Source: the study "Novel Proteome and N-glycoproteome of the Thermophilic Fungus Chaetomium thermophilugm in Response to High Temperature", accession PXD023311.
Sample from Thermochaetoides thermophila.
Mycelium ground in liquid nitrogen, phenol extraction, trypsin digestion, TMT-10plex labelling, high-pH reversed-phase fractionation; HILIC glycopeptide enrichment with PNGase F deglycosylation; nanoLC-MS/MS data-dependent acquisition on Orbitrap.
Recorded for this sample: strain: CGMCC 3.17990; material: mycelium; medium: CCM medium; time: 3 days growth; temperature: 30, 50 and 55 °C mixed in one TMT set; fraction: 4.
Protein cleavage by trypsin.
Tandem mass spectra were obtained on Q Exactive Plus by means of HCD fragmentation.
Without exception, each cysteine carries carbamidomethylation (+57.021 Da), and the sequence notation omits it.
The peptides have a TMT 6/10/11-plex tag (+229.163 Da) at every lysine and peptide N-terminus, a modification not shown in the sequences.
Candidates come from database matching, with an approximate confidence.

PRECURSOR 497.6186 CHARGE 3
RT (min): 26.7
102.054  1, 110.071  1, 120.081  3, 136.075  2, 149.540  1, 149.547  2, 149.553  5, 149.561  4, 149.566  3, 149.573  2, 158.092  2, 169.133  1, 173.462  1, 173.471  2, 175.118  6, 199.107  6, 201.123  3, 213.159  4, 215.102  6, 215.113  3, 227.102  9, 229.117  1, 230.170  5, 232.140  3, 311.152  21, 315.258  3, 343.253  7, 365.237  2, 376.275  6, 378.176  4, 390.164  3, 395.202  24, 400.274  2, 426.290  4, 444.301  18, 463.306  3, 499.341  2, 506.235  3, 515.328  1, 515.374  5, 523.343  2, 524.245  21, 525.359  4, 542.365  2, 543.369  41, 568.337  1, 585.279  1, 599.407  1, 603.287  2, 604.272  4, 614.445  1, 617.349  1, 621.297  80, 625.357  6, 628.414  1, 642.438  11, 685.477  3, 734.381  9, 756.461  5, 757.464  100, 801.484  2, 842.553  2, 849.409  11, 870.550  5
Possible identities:
* LTVVDLPEYGR: 99%
Modified residues: only the fixed ones; Monoisotopic mass: 1489.8343 Da; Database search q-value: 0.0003; Organism: Chaetomium thermophilum; Observed mass: 1489.834 Da; Stretches of unproven order: none
What each peak is:
175.118 → y1
232.140 → y2
395.202 → y3
524.245 → y4
621.297 → y5
311.152 → y5(2+)
734.381 → y6
849.409 → y7
343.253 → b1
444.301 → b2
543.369 → b3
642.438 → b4
757.464 → b5
870.550 → b6
158.092 → y1-NH3
215.113 → y2-NH3
378.176 → y3-NH3
506.235 → y4-H2O
603.287 → y5-H2O
604.272 → y5-NH3
426.290 → b2-H2O
525.359 → b3-H2O
315.258 → a1
515.374 → a3
614.445 → a4
842.553 → a6
199.107 → internal PE-CO
201.123 → internal TV
215.102 → internal VD
227.102 → internal PE
229.117 → internal DL
390.164 → internal PEY
102.054 → Imm-E
136.075 → Imm-Y
230.170 → intact tag